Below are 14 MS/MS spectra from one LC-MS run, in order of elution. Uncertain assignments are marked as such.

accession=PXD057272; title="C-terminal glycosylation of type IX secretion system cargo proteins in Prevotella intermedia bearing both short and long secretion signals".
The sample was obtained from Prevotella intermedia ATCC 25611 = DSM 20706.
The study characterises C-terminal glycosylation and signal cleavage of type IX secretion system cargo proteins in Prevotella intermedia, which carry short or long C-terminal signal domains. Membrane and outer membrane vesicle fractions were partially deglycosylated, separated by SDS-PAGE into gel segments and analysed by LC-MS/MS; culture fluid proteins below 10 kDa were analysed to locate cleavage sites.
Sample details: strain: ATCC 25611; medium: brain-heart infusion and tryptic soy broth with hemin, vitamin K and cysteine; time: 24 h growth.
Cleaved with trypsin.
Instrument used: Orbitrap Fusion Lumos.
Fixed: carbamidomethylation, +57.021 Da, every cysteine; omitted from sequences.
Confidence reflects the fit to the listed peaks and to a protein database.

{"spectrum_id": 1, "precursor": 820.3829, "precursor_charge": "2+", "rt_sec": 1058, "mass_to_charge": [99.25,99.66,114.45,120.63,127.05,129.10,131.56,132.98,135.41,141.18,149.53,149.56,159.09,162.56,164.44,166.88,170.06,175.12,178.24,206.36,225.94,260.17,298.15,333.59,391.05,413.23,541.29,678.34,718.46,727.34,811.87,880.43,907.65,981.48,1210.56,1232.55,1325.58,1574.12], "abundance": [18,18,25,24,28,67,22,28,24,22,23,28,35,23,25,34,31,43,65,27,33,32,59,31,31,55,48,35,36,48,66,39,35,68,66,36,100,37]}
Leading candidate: WKDNDTTTHQTHR (near certain)
Fragment assignments:
- y1, 175.12
- y3, 413.23
- y4, 541.29
- y5, 678.34
- y7, 880.43
- y8, 981.48
- y10, 1210.56
- y11, 1325.58
- y12²⁺, 727.34
- b2-NH3, 298.15
- parent-NH3²⁺, 811.87
- imm(W), 159.09

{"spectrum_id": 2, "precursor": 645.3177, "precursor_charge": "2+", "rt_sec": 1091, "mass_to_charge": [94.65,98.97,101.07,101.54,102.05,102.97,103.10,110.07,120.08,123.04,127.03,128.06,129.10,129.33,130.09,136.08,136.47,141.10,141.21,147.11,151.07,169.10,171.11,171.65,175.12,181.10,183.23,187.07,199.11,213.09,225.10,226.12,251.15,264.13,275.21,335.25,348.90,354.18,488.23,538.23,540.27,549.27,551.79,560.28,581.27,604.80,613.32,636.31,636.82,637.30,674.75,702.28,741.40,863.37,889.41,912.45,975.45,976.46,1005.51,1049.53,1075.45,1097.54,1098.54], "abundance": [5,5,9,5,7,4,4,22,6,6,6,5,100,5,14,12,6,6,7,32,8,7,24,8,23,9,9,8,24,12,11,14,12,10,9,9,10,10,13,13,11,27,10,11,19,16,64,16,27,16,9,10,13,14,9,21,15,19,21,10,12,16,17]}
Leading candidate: KGQSFEYM[+15.9949]RK (near certain)
Fragment assignments:
- y1, 147.11
- y4, 613.32
- y7, 976.46
- y9²⁺, 581.27
- y1-H2O, 129.10
- y1-NH3, 130.09
- y7-CH4SO, 912.45
- y9-CH4SO, 1097.54
- y9-CH4SO²⁺, 549.27
- b2-NH3, 169.10
- parent-H2O²⁺, 636.31
- imm(Q), 101.07
- imm(E), 102.05
- imm(F), 120.08
- imm(Y), 136.08
- y9-CH4SO isotope, 1098.54

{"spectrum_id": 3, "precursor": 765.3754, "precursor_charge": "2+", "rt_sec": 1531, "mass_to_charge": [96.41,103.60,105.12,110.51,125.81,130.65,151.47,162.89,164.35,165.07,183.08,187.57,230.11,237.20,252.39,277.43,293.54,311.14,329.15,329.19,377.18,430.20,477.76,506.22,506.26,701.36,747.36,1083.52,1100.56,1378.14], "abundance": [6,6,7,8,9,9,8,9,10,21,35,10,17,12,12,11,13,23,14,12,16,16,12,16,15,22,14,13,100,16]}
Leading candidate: QTAEIDLSQYAYK (very likely)
Fragment assignments:
- y9, 1100.56
- y12²⁺, 701.36
- b2, 230.11
- b4, 430.20
- y9-NH3, 1083.52

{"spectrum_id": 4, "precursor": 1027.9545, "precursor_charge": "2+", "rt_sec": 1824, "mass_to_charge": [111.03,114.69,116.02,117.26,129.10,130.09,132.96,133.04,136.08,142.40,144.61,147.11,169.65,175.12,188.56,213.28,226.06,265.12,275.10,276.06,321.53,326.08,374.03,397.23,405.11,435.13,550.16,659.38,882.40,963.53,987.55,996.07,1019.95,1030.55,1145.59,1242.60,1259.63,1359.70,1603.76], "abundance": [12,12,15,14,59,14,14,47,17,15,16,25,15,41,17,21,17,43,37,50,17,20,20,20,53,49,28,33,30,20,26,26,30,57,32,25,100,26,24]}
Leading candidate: EYCDEVNDEELREQVK (very likely)
Fragment assignments:
- y1, 147.11
- y5, 659.38
- y8, 1030.55
- y9, 1145.59
- y10, 1259.63
- y1-H2O, 129.10
- y1-NH3, 130.09
- y10-NH3, 1242.60
- b2-H2O, 275.10
- b3-H2O, 435.13
- b4-H2O, 550.16
- a2, 265.12
- int. CD, 276.06
- int. CDE, 405.11
- imm(C(cam)), 133.04
- imm(Y), 136.08

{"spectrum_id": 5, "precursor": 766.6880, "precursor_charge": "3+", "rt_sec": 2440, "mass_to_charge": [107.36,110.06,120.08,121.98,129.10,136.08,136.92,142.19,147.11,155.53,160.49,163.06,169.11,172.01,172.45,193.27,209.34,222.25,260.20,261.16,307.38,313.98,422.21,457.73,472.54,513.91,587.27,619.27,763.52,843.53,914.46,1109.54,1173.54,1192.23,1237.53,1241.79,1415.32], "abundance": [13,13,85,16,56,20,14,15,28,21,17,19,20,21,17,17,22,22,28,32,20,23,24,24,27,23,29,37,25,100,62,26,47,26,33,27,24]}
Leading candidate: KSDLGDLNAFPYM[+15.9949]LHM[+15.9949]GDNK (very likely)
Fragment assignments:
- y1, 147.11
- y2, 261.16
- y10, 1237.53
- y10²⁺, 619.27
- b8²⁺, 422.21
- b9, 914.46
- b9²⁺, 457.73
- y1-H2O, 129.10
- y10-CH4SO²⁺, 587.27
- imm(F), 120.08
- imm(Y), 136.08

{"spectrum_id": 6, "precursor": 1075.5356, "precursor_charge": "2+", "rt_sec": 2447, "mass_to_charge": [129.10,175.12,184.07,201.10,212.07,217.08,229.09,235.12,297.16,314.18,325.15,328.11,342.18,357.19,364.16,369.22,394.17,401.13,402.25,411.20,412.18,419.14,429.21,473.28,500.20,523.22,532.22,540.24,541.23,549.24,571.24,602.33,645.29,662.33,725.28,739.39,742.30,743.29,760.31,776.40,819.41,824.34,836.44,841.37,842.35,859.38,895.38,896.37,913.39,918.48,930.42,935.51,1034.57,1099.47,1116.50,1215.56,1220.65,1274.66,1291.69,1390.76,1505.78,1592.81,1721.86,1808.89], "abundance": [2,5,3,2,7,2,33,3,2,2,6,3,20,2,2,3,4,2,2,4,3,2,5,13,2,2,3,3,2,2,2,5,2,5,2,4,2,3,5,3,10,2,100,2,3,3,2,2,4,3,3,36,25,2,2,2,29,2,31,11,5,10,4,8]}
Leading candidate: NNLSESDVAWVVPHEANLR (near certain)
Fragment assignments:
- y1, 175.12
- y3, 402.25
- y4, 473.28
- y5, 602.33
- y6, 739.39
- y7, 836.44
- y8, 935.51
- y9, 1034.57
- y10, 1220.65
- y11, 1291.69
- y12, 1390.76
- y13, 1505.78
- y14, 1592.81
- y15, 1721.86
- y16, 1808.89
- b2, 229.09
- b3, 342.18
- b4, 429.21
- b7, 760.31
- b8, 859.38
- b9, 930.42
- b10, 1116.50
- b11, 1215.56
- y7-NH3, 819.41
- y8-NH3, 918.48
- y11-NH3, 1274.66
- b2-NH3, 212.07
- b3-NH3, 325.15
- b4-H2O, 411.20
- b4-NH3, 412.18
- b5-H2O, 540.24
- b5-NH3, 541.23
- b7-H2O, 742.30
- b7-NH3, 743.29
- b8-H2O, 841.37
- b8-NH3, 842.35
- b9-NH3, 913.39
- b10-NH3, 1099.47
- a2, 201.10
- a3, 314.18
- int. SE, 217.08
- int. PH, 235.12
- int. VAW, 357.19
- int. PHE, 364.16
- int. SESD, 419.14
- int. PHEAN, 549.24
- int. PHEANL, 662.33

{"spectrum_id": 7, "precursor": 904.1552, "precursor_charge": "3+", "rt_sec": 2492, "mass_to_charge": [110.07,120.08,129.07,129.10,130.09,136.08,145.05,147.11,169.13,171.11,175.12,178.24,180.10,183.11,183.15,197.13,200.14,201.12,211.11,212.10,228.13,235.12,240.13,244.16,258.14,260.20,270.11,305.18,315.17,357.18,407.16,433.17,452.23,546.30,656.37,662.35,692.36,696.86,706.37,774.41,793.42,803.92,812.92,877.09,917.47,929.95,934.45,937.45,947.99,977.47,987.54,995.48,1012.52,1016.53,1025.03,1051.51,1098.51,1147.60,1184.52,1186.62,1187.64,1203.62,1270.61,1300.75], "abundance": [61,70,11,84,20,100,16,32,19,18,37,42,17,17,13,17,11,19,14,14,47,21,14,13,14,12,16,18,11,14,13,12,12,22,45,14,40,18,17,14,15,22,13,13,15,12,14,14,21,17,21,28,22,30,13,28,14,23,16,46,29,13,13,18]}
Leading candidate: RLSEVAPGTFQHSITVGNLGVEIASK (very likely)
Fragment assignments:
- y1, 147.11
- y3, 305.18
- y10, 987.54
- y13, 1300.75
- b6, 656.37
- b11, 1186.62
- b12²⁺, 662.35
- b15²⁺, 812.92
- b18²⁺, 947.99
- y1-H2O, 129.10
- y1-NH3, 130.09
- y4-NH3²⁺, 201.12
- b8-NH3, 793.42
- b13-H2O²⁺, 696.86
- b15-H2O²⁺, 803.92
- int. TVG-H2O, 240.13
- int. TVG, 258.14
- imm(H), 110.07
- imm(F), 120.08

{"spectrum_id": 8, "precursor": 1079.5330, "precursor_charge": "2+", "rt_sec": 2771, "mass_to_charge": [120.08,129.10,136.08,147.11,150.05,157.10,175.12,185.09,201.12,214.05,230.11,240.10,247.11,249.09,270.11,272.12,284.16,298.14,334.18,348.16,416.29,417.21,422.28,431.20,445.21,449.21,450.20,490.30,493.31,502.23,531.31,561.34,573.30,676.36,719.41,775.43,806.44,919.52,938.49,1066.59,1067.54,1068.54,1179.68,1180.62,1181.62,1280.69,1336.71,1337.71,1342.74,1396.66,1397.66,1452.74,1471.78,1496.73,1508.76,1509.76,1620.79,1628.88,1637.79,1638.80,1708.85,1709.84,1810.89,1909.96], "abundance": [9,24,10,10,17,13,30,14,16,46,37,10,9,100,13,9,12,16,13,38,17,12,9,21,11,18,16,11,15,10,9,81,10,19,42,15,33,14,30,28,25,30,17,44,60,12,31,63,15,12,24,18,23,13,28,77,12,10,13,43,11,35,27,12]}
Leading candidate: GTEQDGVEYIFLSPEAFKK (near certain)
Fragment assignments:
- y1, 147.11
- y3, 422.28
- y4, 493.31
- y6, 719.41
- y7, 806.44
- y8, 919.52
- y9, 1066.59
- y10, 1179.68
- y11, 1342.74
- y12, 1471.78
- y1-H2O, 129.10
- b3-H2O, 270.11
- imm(F), 120.08
- imm(Y), 136.08
Likely interfering peptide: TM[+15.9949]VTAEGDGVIEYVDATTIR/2 at m/z 1079.03, with y1 175.12, b2 249.09, b3 348.16, b4 449.21, y4 490.30, y5 561.34, y6 676.36, y7 775.43, y8 938.49, y9 1067.54, y10 1180.62, y12 1336.71, y14 1508.76, y15 1637.79

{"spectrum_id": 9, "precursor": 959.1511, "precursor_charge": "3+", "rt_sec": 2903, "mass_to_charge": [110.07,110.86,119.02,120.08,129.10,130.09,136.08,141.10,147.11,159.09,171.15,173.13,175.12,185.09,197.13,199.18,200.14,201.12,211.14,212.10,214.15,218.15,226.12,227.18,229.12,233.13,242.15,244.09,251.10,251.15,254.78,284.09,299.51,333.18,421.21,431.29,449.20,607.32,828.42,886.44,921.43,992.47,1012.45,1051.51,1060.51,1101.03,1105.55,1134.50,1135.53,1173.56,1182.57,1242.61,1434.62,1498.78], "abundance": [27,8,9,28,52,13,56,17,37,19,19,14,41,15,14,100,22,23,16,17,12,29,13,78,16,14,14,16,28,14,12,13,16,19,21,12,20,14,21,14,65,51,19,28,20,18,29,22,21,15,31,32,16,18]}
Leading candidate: IILGDYVTTEDGTGVVHIAPTFGADDAK (very likely)
Fragment assignments:
- y1, 147.11
- y2, 218.15
- y3, 333.18
- y9, 921.43
- y10, 992.47
- y11, 1105.55
- y12, 1242.61
- y17²⁺, 828.42
- y21²⁺, 1051.51
- y22²⁺, 1101.03
- y23²⁺, 1182.57
- b2, 227.18
- y1-H2O, 129.10
- y1-NH3, 130.09
- y2-H2O, 200.14
- y2-NH3, 201.12
- y23-H2O²⁺, 1173.56
- a2, 199.18
- int. GAD, 244.09
- int. HI, 251.15
- int. LGDY, 449.20
- imm(H), 110.07
- imm(F), 120.08
- imm(Y), 136.08

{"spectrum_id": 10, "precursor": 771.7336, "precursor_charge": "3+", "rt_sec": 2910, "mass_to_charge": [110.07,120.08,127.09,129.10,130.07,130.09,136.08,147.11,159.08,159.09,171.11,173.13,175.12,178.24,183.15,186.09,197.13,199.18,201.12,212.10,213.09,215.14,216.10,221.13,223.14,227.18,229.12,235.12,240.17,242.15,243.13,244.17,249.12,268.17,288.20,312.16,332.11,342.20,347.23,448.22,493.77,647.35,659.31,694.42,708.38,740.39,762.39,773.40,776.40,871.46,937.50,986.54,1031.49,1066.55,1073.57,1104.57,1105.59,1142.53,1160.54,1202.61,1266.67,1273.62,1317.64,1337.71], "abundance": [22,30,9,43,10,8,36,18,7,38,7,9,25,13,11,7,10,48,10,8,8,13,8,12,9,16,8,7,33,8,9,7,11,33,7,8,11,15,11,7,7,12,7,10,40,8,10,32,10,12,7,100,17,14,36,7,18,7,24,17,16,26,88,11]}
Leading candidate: QTVGQYLWASLEENPHISIK (very likely)
Fragment assignments:
- y1, 147.11
- y3, 347.23
- y6, 694.42
- y8, 937.50
- y9, 1066.55
- y11, 1266.67
- y12, 1337.71
- y13²⁺, 762.39
- y1-H2O, 129.10
- y1-NH3, 130.09
- b2-H2O, 212.10
- b2-NH3, 213.09
- b3-NH3, 312.16
- b6-H2O, 659.31
- int. VGQY, 448.22
- imm(H), 110.07
- imm(Y), 136.08
- imm(W), 159.09
Likely interfering peptide: IIDESPLEMVEIR/2 at m/z 772.40, with y1 175.12, b2 227.18, y2 288.20, b3 342.20, y5 647.35, y6 776.40, y8 986.54, y9 1073.57, y10 1202.61, y11 1317.64

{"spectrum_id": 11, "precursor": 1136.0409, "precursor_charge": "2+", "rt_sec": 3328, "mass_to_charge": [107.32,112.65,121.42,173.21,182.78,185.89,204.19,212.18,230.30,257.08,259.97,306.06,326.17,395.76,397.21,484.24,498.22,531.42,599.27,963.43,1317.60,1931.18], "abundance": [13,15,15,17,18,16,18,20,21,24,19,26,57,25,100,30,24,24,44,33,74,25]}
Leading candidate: [-17.0265]-QTLASDIEIPAWAANSQSEEK (very likely)
Fragment assignments:
- y9, 963.43
- y12, 1317.60
- b3, 326.17
- b4, 397.21
- b5, 484.24
- b6, 599.27

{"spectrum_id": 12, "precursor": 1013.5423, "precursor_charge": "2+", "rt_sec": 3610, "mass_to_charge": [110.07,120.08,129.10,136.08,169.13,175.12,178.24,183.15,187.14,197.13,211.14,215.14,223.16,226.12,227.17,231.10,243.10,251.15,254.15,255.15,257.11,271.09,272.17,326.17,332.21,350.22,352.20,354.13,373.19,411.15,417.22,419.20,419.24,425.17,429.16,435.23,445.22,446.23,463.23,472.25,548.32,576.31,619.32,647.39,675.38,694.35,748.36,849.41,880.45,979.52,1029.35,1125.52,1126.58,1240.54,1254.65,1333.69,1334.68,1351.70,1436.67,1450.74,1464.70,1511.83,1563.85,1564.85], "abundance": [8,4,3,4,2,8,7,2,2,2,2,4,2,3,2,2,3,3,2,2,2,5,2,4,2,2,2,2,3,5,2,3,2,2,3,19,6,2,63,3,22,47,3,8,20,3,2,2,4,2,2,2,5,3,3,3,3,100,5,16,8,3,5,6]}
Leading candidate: [-17.0265]-QLTHLVPQFVSVFTAAER (near certain)
Fragment assignments:
- y1, 175.12
- y4, 446.23
- y6, 694.35
- y8, 880.45
- y9, 979.52
- y10, 1126.58
- y11, 1254.65
- y12, 1351.70
- y14, 1563.85
- b3, 326.17
- b4, 463.23
- b5, 576.31
- b6, 675.38
- y12-H2O, 1333.69
- y12-NH3, 1334.68
- b4-H2O, 445.22
- a2, 197.13
- a4, 435.23
- a5, 548.32
- a6, 647.39
- int. LT-CO, 187.14
- int. LT, 215.14
- int. HL-CO, 223.16
- int. PQ, 226.12
- int. HL, 251.15
- int. HLV, 350.22
- int. LTH, 352.20
- int. PQF, 373.19
- int. VPQF, 472.25
- imm(H), 110.07
- imm(F), 120.08
- y14 isotope, 1564.85

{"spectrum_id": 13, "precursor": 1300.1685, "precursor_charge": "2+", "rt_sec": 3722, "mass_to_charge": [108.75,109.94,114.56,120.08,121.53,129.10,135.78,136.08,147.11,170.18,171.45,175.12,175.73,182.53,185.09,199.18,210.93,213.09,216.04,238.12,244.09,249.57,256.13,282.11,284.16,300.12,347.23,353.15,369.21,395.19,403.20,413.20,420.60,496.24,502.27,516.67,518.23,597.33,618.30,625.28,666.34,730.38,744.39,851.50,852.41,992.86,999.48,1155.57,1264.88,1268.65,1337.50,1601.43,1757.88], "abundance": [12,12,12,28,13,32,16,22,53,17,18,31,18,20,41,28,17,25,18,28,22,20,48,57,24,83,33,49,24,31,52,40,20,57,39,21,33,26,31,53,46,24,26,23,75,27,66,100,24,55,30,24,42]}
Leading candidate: IIDPSAFVSQSSVIGVFGEGFDSIK (very likely)
Fragment assignments:
- y1, 147.11
- y3, 347.23
- y6, 666.34
- y8, 852.41
- y9, 999.48
- y11, 1155.57
- y12, 1268.65
- b6, 597.33
- b7, 744.39
- y1-H2O, 129.10
- a2, 199.18
- int. PSA-H2O, 238.12
- int. GEG, 244.09
- int. PSA, 256.13
- int. DPS-H2O, 282.11
- int. DPS, 300.12
- int. PSAF, 403.20
- int. IDPS, 413.20
- int. PSAFV, 502.27
- imm(F), 120.08

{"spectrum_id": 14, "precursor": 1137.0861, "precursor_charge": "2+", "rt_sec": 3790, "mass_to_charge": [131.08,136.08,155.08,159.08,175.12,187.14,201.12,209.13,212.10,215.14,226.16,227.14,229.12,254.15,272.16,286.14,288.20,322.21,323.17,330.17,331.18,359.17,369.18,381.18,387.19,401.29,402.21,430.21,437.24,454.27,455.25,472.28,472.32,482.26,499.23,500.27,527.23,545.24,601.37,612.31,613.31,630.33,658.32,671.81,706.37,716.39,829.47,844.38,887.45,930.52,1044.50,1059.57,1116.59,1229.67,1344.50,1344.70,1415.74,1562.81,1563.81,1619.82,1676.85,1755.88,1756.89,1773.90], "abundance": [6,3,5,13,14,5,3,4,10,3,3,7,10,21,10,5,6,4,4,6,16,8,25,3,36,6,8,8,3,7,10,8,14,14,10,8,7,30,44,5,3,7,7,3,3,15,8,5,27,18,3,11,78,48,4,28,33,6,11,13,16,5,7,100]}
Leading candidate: GTLDLPGGFADIGETIDEALIR (toss-up); else GTLDLPGGFADIGETIDEALLR (toss-up)
Mass alone cannot separate the I and L versions.
Fragment assignments (first sequence):
- y1, 175.12
- y2, 288.20
- y3, 401.29
- y4, 472.32
- y5, 601.37
- y6, 716.39
- y7, 829.47
- y8, 930.52
- y9, 1059.57
- y10, 1116.59
- y11, 1229.67
- y12, 1344.70
- y13, 1415.74
- y14, 1562.81
- y15, 1619.82
- y16, 1676.85
- y17, 1773.90
- y17²⁺, 887.45
- b2, 159.08
- b3, 272.16
- b4, 387.19
- b5, 500.27
- b11, 1044.50
- y17-H2O, 1755.88
- y17-NH3, 1756.89
- b3-H2O, 254.15
- b4-H2O, 369.18
- b5-H2O, 482.26
- a2, 131.08
- a5, 472.28
- int. PG, 155.08
- int. TL-CO, 187.14
- int. LD-CO, 201.12
- int. PGG, 212.10
- int. TL, 215.14
- int. LD, 229.12
- int. DIG, 286.14
- int. TLD, 330.17
- int. PGGF, 359.17
- int. PGGFA, 430.21
- int. PGGFAD, 545.24
- y14 isotope, 1563.81